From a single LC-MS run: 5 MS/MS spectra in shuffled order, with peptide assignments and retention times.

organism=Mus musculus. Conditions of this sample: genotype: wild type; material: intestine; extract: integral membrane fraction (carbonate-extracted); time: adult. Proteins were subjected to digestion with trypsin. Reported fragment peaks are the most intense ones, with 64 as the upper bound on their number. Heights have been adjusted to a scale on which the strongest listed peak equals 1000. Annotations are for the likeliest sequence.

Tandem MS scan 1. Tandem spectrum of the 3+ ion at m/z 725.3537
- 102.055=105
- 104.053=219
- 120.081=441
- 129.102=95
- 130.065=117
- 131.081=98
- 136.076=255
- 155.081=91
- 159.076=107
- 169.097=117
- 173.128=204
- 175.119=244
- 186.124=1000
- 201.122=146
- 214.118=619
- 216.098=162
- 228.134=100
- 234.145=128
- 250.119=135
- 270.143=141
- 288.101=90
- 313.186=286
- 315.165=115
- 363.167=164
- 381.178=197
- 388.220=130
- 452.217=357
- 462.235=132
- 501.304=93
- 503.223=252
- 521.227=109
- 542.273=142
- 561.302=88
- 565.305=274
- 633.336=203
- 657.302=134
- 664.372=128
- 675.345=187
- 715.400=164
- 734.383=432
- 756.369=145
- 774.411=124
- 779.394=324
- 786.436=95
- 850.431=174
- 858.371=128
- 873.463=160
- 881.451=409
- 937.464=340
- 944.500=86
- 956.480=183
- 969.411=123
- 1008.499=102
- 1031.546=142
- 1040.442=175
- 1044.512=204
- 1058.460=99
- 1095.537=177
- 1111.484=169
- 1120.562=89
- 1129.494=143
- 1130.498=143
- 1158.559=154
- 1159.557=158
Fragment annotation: 234.145 is y2 +SK; 381.178 is y3 +M(ox); 452.217 is y4 +A; 565.305 is y5 +L; 664.372 is y6 +V; 779.394 is y7 +D; 850.431 is y8 +A; 937.464 is y9 +S; 1008.499 is y10 +A; 1095.537 is y11 +S; 657.302 is y13 2+ +SM; 214.118 is b2 +NV; 313.186 is b3 +V; 675.345 is b6 +SQF; 774.411 is b7 +V; 129.102 is y1-H2O; 363.167 is y3-H2O; 388.220 is y4-CH4SO; 501.304 is y5-CH4SO; 715.400 is y7-CH4SO; 786.436 is y8-CH4SO; 873.463 is y9-CH4SO; 944.500 is y10-CH4SO; 186.124 is a2; 131.081 is internal SA-CO; 159.076 is internal SA; 216.098 is internal SQ; 315.165 is internal VSQ; 462.235 is internal VSQF; 104.053 is immonium M; 120.081 is immonium F
Possible identities: {"NVVSQFVSSMSASADVLAM(ox)SK": "99%"}
RT (min): 138.2

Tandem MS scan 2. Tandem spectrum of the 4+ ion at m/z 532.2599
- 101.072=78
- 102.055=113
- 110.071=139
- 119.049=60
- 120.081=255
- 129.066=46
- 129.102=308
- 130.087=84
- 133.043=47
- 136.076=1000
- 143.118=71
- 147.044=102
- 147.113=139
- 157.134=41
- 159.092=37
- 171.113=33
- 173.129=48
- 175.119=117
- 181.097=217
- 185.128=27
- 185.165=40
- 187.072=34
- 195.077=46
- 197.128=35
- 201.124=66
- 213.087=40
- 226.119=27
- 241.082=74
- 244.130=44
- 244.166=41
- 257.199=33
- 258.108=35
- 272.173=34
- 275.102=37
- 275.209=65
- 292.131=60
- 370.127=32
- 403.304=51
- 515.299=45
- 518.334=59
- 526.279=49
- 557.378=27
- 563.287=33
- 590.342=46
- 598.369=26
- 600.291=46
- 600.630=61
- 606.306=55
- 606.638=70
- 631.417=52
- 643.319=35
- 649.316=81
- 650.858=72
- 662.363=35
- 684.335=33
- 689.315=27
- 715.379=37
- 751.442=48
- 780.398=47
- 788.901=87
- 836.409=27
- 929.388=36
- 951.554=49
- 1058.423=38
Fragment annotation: 147.113 is y1 +K; 275.209 is y2 +K; 403.304 is y3 +K; 518.334 is y4 +D; 631.417 is y5 +L; 650.858 is y10 2+; 715.379 is y11 2+ +E; 526.279 is y12 3+ +F; 292.131 is b2 +YQ; 129.102 is y1-H2O; 130.087 is y1-NH3; 257.199 is y2-H2O; 780.398 is y12-NH3 2+; 275.102 is b2-NH3; 244.130 is internal DK; 258.108 is internal QE; 101.072 is immonium Q; 102.055 is immonium E; 110.071 is immonium H; 120.081 is immonium F; 136.076 is immonium Y
Possible identities: {"YQEEFEHFQQELDKKK": "99%"}
RT (min): 78.8

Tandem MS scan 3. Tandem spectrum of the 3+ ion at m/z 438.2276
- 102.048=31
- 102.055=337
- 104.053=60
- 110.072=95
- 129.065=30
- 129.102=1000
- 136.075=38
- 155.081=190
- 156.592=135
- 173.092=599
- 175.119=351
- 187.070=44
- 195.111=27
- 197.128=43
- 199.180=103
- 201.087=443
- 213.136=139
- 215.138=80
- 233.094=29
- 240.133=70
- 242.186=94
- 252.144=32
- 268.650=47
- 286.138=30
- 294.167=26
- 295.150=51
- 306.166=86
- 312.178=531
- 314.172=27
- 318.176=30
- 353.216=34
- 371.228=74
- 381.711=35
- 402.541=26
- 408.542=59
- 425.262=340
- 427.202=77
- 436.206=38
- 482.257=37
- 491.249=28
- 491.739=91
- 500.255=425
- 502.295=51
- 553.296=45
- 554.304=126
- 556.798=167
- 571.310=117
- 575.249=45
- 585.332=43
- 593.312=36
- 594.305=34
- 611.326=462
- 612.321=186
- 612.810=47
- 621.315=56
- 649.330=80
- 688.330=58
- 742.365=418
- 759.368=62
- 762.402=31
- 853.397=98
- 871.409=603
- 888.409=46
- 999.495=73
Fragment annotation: 175.119 is y1 +R; 312.178 is y2 +H; 156.592 is y2 2+; 425.262 is y3 +I; 213.136 is y3 2+; 554.304 is y4 +E; 611.326 is y5 +G; 306.166 is y5 2+; 742.365 is y6 +M; 871.409 is y7 +E; 436.206 is y7 2+; 999.495 is y8 +K; 500.255 is y8 2+; 556.798 is y9 2+ +I; 621.315 is y10 2+ +E; 201.087 is b2 +AE; 314.172 is b3 +I; 571.310 is b5 +KE; 759.368 is b7 +MG; 888.409 is b8 +E; 294.167 is y2-H2O; 295.150 is y2-NH3; 268.650 is y4-H2O 2+; 593.312 is y5-H2O; 594.305 is y5-NH3; 853.397 is y7-H2O; 427.202 is y7-H2O 2+; 491.249 is y8-H2O 2+; 491.739 is y8-NH3 2+; 612.810 is y10-NH3 2+; 553.296 is b5-H2O; 173.092 is a2; 187.070 is internal GE; 242.186 is internal IK; 353.216 is internal EIK-H2O; 371.228 is internal EIK; 102.055 is immonium E; 104.053 is immonium M; 110.072 is immonium H
Possible identities: {"AEIKEMGEIHR": "99%"}
RT (min): 47.7

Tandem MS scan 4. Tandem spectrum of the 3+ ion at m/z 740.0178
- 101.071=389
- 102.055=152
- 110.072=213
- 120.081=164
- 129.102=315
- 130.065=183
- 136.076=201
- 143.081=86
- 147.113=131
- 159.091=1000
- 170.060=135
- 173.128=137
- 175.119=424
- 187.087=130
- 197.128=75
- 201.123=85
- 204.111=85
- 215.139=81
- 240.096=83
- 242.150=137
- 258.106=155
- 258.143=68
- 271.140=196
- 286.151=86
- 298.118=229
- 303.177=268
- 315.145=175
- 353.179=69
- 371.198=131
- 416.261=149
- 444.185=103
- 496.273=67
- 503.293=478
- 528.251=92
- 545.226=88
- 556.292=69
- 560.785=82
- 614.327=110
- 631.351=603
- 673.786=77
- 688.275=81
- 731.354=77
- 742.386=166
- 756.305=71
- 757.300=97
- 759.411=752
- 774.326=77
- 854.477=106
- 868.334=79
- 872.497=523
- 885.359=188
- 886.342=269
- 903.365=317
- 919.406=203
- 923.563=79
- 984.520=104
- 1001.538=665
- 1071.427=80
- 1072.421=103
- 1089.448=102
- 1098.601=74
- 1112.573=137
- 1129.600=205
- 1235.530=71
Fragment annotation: 175.119 is y1 +R; 303.177 is y2 +Q; 416.261 is y3 +I; 503.293 is y4 +S; 631.351 is y5 +Q; 759.411 is y6 +Q; 872.497 is y7 +L; 1001.538 is y8 +E; 1129.600 is y9 +Q; 774.326 is b7; 903.365 is b8 +E; 1089.448 is b9 +W; 545.226 is b9 2+; 286.151 is y2-NH3; 614.327 is y5-NH3; 742.386 is y6-NH3; 854.477 is y7-H2O; 1112.573 is y9-NH3; 556.292 is y9-H2O 2+; 757.300 is b7-NH3; 885.359 is b8-H2O; 886.342 is b8-NH3; 1072.421 is b9-NH3; 101.071 is a1; 173.128 is internal SI-CO; 201.123 is internal SI; 240.096 is internal QE-H2O; 242.150 is internal LQ; 258.106 is internal QE; 315.145 is internal WQ; 444.185 is internal EWQ; 102.055 is immonium E; 159.091 is immonium W
Possible identities: {"QSKDDEAEWQELQQSIQR": "99%"}
RT (min): 96.6

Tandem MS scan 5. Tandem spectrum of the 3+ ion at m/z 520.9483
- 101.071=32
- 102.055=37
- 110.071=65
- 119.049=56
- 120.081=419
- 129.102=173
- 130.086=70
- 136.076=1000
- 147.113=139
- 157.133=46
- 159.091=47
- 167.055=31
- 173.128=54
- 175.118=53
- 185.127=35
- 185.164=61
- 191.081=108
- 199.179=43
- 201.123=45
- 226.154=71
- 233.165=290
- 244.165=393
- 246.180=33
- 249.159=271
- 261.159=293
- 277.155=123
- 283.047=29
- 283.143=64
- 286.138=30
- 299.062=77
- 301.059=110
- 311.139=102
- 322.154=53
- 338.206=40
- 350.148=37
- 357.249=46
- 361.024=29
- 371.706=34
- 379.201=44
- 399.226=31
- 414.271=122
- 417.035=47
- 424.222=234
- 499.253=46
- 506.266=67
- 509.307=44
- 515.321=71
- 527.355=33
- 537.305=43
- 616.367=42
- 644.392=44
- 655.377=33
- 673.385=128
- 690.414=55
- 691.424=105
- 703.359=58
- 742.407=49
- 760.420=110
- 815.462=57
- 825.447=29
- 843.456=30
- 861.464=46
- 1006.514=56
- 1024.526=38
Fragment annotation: 147.113 is y1 +K; 244.165 is y2 +P; 357.249 is y3 +L; 414.271 is y4 +G; 515.321 is y5 +T; 616.367 is y6 +T; 673.385 is y7 +G; 760.420 is y8 +S; 861.464 is y9 +T; 1024.526 is y10 +Y; 261.159 is b2 +LF; 424.222 is b3 +Y; 537.305 is b4 +I; 129.102 is y1-H2O; 130.086 is y1-NH3; 226.154 is y2-H2O; 249.159 is y5-H2O 2+; 655.377 is y7-H2O; 742.407 is y8-H2O; 371.706 is y8-H2O 2+; 843.456 is y9-H2O; 1006.514 is y10-H2O; 233.165 is a2; 509.307 is a4; 277.155 is internal YI; 283.143 is internal FY-CO; 311.139 is internal FY; 120.081 is immonium F; 136.076 is immonium Y
Possible identities: {"LFYIYTSGTTGLPK": "99%"}
RT (min): 108.8